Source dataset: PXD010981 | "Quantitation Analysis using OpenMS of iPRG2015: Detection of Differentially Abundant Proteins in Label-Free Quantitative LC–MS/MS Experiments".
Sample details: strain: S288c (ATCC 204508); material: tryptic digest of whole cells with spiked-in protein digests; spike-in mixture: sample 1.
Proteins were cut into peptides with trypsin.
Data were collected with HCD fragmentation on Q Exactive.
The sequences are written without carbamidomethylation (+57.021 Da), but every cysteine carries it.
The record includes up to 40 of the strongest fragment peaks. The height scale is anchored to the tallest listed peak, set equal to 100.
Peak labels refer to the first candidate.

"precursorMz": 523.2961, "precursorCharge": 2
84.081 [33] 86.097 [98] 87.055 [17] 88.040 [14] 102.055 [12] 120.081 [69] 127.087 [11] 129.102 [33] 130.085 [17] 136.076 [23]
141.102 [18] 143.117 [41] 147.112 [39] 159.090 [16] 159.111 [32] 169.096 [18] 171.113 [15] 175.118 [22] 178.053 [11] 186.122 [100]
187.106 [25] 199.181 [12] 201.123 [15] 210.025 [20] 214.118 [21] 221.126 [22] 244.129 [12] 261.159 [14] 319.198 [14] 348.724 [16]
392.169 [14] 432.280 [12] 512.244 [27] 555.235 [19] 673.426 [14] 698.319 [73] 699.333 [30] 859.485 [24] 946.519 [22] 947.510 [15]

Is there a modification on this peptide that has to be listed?
No, there is none to report.

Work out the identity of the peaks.
y1 (147.112); y3 (319.198); y4 (432.280); y6 (673.426); y8 (859.485); y9 (946.519); b2 (187.106); b3 (244.129); y1-H2O (129.102); y1-NH3 (130.085); y2-NH3 (201.123); b2-H2O (169.096); a2 (159.111); imm. K-NH3 (84.081); imm. L/I (86.097); imm. E (102.055)

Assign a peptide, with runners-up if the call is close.
VSGELQITAK
P(correct): 0.99

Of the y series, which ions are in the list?
y1, y3, y4, y6, y8 and y9.

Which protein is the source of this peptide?
ER-derived vesicles protein ERV41 (ERV41, Q04651), residues 173 to 182.

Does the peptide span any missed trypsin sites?
Missed sites: 0.